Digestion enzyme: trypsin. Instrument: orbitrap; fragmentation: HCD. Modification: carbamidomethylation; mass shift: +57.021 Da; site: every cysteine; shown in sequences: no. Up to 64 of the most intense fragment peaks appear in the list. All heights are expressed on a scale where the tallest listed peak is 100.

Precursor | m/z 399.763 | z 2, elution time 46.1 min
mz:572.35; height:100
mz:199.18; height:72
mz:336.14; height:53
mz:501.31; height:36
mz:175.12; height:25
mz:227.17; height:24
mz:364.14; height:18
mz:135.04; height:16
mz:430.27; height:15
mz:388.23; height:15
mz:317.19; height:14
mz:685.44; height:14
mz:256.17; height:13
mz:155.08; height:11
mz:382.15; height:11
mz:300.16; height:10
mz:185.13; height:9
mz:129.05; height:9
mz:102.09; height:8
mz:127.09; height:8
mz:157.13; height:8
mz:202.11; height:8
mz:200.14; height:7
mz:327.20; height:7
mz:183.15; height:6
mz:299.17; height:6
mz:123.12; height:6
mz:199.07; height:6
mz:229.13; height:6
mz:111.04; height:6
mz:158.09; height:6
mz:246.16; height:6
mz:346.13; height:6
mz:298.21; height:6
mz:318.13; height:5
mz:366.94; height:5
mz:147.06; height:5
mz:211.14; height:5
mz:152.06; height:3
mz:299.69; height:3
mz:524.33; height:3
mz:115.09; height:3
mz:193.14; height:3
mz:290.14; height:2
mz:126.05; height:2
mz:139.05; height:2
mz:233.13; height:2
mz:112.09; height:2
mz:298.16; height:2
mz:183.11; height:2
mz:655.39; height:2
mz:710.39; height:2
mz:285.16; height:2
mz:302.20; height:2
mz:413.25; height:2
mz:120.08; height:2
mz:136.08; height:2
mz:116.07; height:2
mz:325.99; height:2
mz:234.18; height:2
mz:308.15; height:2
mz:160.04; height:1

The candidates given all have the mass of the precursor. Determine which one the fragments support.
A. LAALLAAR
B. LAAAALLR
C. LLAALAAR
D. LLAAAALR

Candidate C. b and y ions matched: 7 for A, 5 for B, 9 for C and 7 for D.

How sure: 99%
Ion assignments: imm. R-NH3 at 112.09; internal LA-CO at 157.13; y1-NH3 at 158.09; y1 at 175.12; internal LA at 185.13; a2 at 199.18; b2 at 227.17; y2-NH3 at 229.13; y2 at 246.16; internal LAA at 256.17; b3 at 298.21; y3-NH3 at 300.16; y3 at 317.19; internal AALA at 327.20; y4-NH3 at 413.25; y4 at 430.27; y5 at 501.31; y6 at 572.35; y7 at 685.44